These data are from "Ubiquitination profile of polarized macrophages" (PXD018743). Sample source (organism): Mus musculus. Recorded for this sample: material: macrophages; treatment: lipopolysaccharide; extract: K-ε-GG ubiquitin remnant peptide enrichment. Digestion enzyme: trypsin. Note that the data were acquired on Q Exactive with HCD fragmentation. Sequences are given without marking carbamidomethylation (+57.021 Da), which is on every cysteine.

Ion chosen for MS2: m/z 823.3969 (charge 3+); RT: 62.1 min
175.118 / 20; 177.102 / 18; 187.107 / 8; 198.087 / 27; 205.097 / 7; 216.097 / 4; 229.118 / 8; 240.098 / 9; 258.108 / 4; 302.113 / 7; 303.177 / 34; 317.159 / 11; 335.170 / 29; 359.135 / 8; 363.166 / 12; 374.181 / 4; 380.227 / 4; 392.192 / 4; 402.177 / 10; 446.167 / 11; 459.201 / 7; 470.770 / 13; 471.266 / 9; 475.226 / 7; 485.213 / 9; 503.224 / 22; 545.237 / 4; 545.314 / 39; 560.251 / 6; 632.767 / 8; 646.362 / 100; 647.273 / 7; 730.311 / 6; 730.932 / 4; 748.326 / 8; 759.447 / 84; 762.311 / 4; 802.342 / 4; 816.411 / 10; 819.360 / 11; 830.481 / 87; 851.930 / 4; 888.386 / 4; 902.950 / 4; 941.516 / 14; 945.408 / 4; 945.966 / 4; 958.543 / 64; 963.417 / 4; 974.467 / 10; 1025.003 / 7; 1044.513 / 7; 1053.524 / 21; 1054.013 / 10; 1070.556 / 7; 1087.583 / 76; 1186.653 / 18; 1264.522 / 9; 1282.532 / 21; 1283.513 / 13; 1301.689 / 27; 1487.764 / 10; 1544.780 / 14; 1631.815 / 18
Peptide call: GTGFGTGSTASGWDVEQALTK[GG]QR, near certain
Formula: C104H162N32O38
Calculated mass: 2467.1728 Da
Matched intensity: 86%
Backbone bonds with an ion: 18 of 22
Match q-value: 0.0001
From protein: Dual E2 ubiquitin-conjugating enzyme/E3 ubiquitin-protein ligase BIRC6 (Birc6, O88738)
Location: 4316-4338
Stretches of unproven order: G1-G3, T6-G7, S8-T9
Fragment ions: 175.118 is y1 | 303.177 is y2 | 545.314 is y3 | 646.362 is y4 | 759.447 is y5 | 380.227 is y5^2 | 830.481 is y6 | 958.543 is y7 | 1087.583 is y8 | 1186.653 is y9 | 1301.689 is y10 | 1487.764 is y11 | 1544.780 is y12 | 1631.815 is y13 | 816.411 is y13^2 | 851.930 is y14^2 | 945.966 is y16^2 | 1025.003 is y18^2 | 216.097 is b3 | 363.166 is b4 | 1282.532 is b14 | 941.516 is y7-NH3 | 470.770 is y7-H2O^2 | 471.266 is y7-NH3^2 | 1070.556 is y8-NH3 | 1044.513 is y19-H2O^2 | 198.087 is b3-H2O | 402.177 is b5-H2O | 503.224 is b6-H2O | 560.251 is b7-H2O | 647.273 is b8-H2O | 748.326 is b9-H2O | 819.360 is b10-H2O | 963.417 is b12-H2O | 1264.522 is b14-H2O | 335.170 is a4 | 177.102 is internal GF-CO | 205.097 is internal GF | 229.118 is internal VE | 240.098 is internal EQ-H2O | 258.108 is internal EQ | 302.113 is internal WD | 359.135 is internal GWD | 446.167 is internal SGWD